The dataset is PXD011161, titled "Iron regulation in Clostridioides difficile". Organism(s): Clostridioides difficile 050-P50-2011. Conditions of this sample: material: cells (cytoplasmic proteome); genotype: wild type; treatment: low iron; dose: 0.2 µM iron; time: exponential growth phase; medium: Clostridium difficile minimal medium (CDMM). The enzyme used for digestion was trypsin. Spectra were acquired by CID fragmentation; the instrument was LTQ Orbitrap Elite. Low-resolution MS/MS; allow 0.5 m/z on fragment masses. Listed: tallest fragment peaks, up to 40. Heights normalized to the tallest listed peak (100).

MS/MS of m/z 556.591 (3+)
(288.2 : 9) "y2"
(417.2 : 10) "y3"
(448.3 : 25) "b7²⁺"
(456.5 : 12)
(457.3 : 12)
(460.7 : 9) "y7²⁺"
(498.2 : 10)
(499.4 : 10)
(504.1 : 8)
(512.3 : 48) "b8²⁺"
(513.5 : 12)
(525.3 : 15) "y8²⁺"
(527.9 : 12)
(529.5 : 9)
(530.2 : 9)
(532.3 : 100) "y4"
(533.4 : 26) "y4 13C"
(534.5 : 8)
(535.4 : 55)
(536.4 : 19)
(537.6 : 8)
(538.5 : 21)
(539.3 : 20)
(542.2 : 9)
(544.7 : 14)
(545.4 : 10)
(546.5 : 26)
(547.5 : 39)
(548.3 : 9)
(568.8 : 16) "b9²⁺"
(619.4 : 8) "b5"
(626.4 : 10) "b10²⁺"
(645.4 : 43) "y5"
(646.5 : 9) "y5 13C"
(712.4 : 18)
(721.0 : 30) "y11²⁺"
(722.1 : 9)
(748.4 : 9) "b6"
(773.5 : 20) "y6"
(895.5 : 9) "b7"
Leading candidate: VKDEM(ox)EM(ox)QLDELR
Reliability: 0.99
Matched intensity: 52% | Backbone bonds with an ion: 8 of 12 | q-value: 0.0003